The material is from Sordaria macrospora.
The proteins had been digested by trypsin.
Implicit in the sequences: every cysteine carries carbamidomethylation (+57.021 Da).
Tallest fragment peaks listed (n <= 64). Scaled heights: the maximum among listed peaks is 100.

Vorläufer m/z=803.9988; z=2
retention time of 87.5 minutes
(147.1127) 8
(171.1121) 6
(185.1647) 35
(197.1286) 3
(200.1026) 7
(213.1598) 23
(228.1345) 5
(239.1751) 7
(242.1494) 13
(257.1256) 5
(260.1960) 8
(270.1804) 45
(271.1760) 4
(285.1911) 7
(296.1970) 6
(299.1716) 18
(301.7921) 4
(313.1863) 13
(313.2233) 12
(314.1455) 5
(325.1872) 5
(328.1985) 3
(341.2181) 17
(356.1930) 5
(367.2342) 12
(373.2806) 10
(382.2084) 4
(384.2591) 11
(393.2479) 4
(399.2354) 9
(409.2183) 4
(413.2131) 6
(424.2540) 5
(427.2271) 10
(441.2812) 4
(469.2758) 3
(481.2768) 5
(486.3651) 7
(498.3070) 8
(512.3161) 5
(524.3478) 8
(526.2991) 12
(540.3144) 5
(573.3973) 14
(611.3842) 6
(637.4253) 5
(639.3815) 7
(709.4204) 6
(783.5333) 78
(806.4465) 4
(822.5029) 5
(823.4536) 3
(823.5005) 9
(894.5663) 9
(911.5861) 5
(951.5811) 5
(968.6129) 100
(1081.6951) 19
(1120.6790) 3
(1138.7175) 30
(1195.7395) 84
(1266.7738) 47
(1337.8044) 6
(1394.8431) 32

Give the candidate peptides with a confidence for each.
VLGAAGGIGQPLSLLLK (prob. 0.99)

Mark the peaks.
147.1127 (y1), 260.1960 (y2), 373.2806 (y3), 486.3651 (y4), 573.3973 (y5), 783.5333 (y7), 911.5861 (y8), 968.6129 (y9), 1081.6951 (y10), 1138.7175 (y11), 1195.7395 (y12), 1266.7738 (y13), 1337.8044 (y14), 1394.8431 (y15), 213.1598 (b2), 270.1804 (b3), 341.2181 (b4), 469.2758 (b6), 526.2991 (b7), 639.3815 (b8), 894.5663 (y8-NH3), 951.5811 (y9-NH3), 806.4465 (b10-H2O), 185.1647 (a2), 313.2233 (a4), 441.2812 (a6), 611.3842 (a8), 171.1121 (int(LG)), 200.1026 (int(GAA)), 228.1345 (int(GGI)), 242.1494 (int(LGA)), 257.1256 (int(GAAG)), 299.1716 (int(IGQ)), 313.1863 (int(LGAA)), 356.1930 (int(GIGQ)), 524.3478 (int(PLSLL)), 637.4253 (int(PLSLLL))

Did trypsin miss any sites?
There are none.

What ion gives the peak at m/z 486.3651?
m/z 486.3651 is labelled y4, which refers to the last 4 residues (LLLK), charge 1+.